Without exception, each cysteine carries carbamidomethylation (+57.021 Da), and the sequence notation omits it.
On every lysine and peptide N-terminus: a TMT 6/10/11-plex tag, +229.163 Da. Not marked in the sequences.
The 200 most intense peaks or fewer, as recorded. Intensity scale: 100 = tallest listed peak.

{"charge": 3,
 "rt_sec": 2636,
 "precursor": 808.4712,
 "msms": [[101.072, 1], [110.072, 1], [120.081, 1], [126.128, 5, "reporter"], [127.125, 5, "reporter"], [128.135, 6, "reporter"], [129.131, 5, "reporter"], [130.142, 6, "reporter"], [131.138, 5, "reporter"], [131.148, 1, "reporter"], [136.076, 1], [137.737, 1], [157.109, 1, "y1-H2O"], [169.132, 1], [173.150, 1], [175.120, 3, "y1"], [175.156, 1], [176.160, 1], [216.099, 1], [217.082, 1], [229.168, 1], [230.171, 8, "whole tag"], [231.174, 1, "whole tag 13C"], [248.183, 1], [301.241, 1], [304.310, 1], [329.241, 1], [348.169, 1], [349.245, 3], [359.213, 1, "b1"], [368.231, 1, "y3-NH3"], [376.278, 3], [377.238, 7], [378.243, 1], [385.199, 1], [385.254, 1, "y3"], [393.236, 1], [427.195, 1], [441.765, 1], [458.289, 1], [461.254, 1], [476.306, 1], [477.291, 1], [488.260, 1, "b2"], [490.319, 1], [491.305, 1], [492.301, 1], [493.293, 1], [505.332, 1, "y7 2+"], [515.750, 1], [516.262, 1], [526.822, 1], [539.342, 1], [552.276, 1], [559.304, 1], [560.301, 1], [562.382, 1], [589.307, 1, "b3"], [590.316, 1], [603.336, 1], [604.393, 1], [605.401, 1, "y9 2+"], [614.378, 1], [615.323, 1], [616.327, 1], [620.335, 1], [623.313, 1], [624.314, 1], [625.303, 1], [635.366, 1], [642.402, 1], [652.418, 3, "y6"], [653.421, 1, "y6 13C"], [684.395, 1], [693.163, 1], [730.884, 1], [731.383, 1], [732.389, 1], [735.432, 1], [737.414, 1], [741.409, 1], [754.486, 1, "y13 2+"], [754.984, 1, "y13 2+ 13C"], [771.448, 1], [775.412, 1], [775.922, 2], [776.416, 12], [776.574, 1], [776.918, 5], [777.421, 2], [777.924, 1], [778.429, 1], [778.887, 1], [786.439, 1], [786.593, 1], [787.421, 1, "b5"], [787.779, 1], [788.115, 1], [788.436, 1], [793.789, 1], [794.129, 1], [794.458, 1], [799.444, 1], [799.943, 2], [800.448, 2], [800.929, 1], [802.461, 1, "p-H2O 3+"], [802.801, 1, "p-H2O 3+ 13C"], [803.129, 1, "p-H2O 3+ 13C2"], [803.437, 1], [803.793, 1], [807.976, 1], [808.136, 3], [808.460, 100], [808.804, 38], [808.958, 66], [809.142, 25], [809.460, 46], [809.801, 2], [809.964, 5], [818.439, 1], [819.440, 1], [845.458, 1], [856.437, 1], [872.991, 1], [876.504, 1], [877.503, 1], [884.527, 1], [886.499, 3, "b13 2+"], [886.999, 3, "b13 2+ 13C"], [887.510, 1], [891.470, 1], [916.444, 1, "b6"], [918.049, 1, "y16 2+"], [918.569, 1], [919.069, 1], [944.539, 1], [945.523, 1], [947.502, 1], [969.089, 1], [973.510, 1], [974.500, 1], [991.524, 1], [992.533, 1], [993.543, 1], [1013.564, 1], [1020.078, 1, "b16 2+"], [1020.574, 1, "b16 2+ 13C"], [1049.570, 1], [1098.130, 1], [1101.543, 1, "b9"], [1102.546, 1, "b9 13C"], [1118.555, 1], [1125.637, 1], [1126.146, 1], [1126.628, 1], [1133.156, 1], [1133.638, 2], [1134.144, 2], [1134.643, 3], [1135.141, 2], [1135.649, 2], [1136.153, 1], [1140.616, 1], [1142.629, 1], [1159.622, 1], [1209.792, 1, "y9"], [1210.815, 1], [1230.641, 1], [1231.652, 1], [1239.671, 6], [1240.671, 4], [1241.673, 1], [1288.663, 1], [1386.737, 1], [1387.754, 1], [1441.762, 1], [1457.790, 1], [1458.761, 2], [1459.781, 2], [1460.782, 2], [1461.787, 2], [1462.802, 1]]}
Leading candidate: EETPTEGGALSLKPGLPIR - secure
Modified residues: only the fixed ones
Precursor error: +3.3 ppm
Intensity explained: 14%
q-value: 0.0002
Source protein: Lipopolysaccharide-responsive and beige-like anchor protein (Lrba, A0A0G2JYR4)
Organism: Rattus norvegicus
Precursor neutral mass: 2422.392 Da
Stretches of unproven order: P4-T5, G7-A9, S11-L12, P14-L16, P17-I18

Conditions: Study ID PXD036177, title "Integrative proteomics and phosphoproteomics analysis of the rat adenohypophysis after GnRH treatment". The sample is from Rattus norvegicus. The sample: material: adenohypophysis; multiplexed conditions: negative control and GnRH (gonadorelin) treated. The peptides come from proteins digested with trypsin. Acquired on Q Exactive HF with HCD.